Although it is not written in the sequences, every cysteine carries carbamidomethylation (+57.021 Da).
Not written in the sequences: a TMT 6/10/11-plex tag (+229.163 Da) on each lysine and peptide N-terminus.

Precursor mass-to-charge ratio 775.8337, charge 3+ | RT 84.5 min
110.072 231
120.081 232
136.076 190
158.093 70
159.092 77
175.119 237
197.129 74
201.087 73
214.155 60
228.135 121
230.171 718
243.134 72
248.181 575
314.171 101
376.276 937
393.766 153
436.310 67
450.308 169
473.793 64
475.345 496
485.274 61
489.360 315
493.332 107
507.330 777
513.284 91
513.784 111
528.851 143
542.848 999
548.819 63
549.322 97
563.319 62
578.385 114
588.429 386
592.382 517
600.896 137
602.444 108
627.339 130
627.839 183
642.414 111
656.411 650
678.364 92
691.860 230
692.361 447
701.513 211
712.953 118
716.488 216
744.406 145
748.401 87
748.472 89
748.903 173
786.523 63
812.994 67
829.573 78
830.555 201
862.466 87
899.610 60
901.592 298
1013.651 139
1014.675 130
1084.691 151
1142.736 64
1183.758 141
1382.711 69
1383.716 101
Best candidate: KGAALNAVQIAELLVK, probability 0.99
Mods: only the fixed ones
Elemental formula: C98[13C]12H192N23[15N]3O27
Calculated mass: 2324.4764 Da
Mass error: +1.2 ppm
Explained intensity: 59%
Cleavages seen: 12 of 15
From protein: Aspartate-semialdehyde dehydrogenase (asd, Q31M41)
Residues: 328-343
Order taken from the database: K1-A4
Assignments: 542.848 b7++, 376.276 y1, 507.330 b6++, 230.171 intact tag, 656.411 b9++, 592.382 b8++, 475.345 y2, 588.429 y3, 901.592 y6, 701.513 y4, 830.555 y5, 450.308 b5++, 393.766 b4++, 1084.691 b7, 1183.758 b8, 1013.651 b6, 1014.675 y7, 228.135 int LN, 712.953 b10++, 314.171 int IAE, 748.472 b11++, 201.087 int AE, 243.134 int EL, 812.994 b12++, 1142.736 y8, 786.523 b4, 899.610 b5
Looks chimeric with: RVPEEQGVEELINLIK, 3+, precursor 775.46. Ions: 489.360 y2, 602.444 y3, 716.488 y4, 829.573 y5, 1382.711 b10

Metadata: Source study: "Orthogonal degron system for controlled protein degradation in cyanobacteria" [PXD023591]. Sampled organism(s): Synechococcus elongatus PCC 7942 = FACHB-805. Conditions of this sample: strain: PCC 7942; method: TMT labelling, nanoLC-MS/MS Q Exactive HF-X, HCD DDA; mixed conditions: uninduced, 2 h induced, 4 h induced degron system (3 replicates each). The protease used was trypsin.